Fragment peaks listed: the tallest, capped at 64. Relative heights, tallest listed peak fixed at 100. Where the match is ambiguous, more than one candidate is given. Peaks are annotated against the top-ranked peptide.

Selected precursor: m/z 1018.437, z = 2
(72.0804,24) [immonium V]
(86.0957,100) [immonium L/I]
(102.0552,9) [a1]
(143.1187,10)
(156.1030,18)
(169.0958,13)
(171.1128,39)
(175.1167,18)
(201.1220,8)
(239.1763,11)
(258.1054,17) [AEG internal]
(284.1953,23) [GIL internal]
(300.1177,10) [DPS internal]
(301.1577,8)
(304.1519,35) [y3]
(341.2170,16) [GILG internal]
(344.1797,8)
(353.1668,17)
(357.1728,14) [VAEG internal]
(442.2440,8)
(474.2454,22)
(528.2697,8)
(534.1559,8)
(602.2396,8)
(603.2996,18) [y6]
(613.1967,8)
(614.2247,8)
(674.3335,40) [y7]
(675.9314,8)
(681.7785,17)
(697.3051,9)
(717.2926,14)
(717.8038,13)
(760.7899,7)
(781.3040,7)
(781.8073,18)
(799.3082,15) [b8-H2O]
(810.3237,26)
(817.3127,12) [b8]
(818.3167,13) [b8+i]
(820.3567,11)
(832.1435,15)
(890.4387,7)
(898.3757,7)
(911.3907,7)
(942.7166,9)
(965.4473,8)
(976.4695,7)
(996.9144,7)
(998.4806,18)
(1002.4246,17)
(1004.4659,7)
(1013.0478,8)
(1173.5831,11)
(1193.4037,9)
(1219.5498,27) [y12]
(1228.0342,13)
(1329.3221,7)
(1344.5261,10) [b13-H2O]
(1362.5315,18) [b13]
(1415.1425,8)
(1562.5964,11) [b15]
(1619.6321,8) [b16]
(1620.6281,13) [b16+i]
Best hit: ESSDDPSVEDMAVAEGILGD
How sure: strong
Modified residues: none; Elemental formula: C82H130N20O38S; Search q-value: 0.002; Observed mass: 2034.859 Da; Order taken from the database: E1-V8, E9-V13, L18-D20

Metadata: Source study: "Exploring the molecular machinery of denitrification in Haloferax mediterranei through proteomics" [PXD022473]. Species sampled: Haloferax mediterranei ATCC 33500. The sample: strain: R-4 (ATCC 33500); material: membrane fraction (detergent micelles); genotype: wild type; treatment: anaerobic with 50 mM nitrate (denitrifying); time: 6 days anaerobic incubation; medium: 20% salt water with 0.5% yeast extract; extract: Triton X-100 solubilised membrane proteins; method: reversed-phase peptide LC, positive ESI QTOF, Auto MS/MS. The proteins were cleaved with trypsin. Fragmentation used: CID.